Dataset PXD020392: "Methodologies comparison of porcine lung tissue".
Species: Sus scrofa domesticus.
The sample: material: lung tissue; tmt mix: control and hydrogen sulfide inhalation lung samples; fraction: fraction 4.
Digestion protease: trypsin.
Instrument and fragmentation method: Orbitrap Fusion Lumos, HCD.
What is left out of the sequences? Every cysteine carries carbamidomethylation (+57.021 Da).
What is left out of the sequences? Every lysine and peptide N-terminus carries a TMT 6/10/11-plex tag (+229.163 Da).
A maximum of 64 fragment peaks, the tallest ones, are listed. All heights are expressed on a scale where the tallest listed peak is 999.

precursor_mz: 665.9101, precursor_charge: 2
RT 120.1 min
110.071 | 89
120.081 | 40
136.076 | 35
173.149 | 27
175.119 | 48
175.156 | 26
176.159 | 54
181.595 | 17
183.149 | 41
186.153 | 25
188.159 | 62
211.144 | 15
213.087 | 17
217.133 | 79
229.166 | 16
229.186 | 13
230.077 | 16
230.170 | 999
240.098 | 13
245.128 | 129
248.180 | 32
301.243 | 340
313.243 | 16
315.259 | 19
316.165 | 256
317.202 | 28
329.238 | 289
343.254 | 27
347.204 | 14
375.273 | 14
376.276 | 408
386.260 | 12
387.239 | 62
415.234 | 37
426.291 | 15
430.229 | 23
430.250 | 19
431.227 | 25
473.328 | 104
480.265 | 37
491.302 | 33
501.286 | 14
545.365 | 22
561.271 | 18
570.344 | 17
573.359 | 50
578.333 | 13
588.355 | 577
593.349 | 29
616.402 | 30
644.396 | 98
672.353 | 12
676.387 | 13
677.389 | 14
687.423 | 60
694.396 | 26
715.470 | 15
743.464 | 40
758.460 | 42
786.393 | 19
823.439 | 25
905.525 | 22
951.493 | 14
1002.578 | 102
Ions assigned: 376.276 = y1 +K | 491.302 = y2 +D | 588.355 = y3 +P | 687.423 = y4 +V | 758.460 = y5 +A | 905.525 = y6 +F | 1002.578 = y7 +P | 329.238 = b1 +V | 426.291 = b2 +P | 573.359 = b3 +F | 644.396 = b4 +A | 743.464 = b5 +V | 570.344 = y3-H2O | 301.243 = a1 | 545.365 = a3 | 616.402 = a4 | 715.470 = a5 | 213.087 = int. PD | 217.133 = int. PF-CO | 245.128 = int. PF | 316.165 = int. PFA | 415.234 = int. PFAV | 120.081 = F immonium | 230.170 = tag ion
Top candidate: VPFAVPDK [high]
Mods: only the fixed ones; Molecular formula: C58[13C]8H105N11[15N]2O15; Theoretical neutral mass: 1329.8062 Da; Mass error: -0.4 ppm; Cleavages seen: 7 of 7; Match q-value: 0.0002; Observed mass: 1329.806 Da; Order taken from the database: none
Probable second peptide in the scan: SYLTEQVNQDLPK, 3+, precursor 665.04. Ions: 473.328 = y2 | 480.265 = b2 | 593.349 = b3 | 694.396 = b4 | 823.439 = b5 | 951.493 = b6